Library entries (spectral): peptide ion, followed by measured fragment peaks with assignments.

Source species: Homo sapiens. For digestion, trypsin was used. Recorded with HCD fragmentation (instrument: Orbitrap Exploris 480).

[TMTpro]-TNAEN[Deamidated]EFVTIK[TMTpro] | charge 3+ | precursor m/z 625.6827
(110.071, 48);
(120.080, 1000) [imm. F];
(136.075, 78);
(159.091, 25);
(173.128, 41) [internal-VT-CO];
(175.119, 45);
(183.113, 26) [internal-VT-H2O];
(185.056, 22);
(187.144, 96);
(201.123, 43) [internal-VT];
(217.081, 32) [internal-EN[Deamidated]-CO];
(219.149, 61);
(227.066, 47) [internal-EN[Deamidated]-H2O];
(230.170, 86);
(231.112, 22);
(232.177, 22);
(233.180, 47);
(245.076, 234) [internal-EN[Deamidated]];
(273.664, 34);
(288.203, 57);
(292.174, 29);
(296.174, 40);
(305.214, 100) [tag ion];
(323.224, 77);
(330.180, 53);
(352.182, 29);
(360.695, 32);
(388.287, 39);
(392.246, 25);
(406.261, 85) [b1];
(418.208, 43);
(418.297, 61);
(440.282, 55);
(450.317, 45);
(451.292, 24);
(451.319, 790) [y1];
(463.283, 84);
(486.288, 38);
(517.366, 25);
(520.304, 193) [b2];
(553.812, 21);
(563.348, 44) [a3];
(564.403, 333) [y2];
(569.797, 26);
(574.387, 26);
(583.339, 116);
(591.341, 286) [b3];
(598.351, 66);
(627.870, 37);
(631.408, 41);
(648.389, 31);
(664.449, 22);
(665.450, 474) [y3];
(703.358, 34) [b4-NH3];
(720.383, 283) [b4];
(764.518, 92) [y4];
(817.398, 29) [b5-H2O];
(834.405, 22);
(835.410, 416) [b5];
(936.456, 97) [a6];
(946.439, 22) [b6-H2O];
(964.452, 757) [b6];
(1083.526, 61) [a7];
(1111.522, 143) [b7]
Probability correct: 99%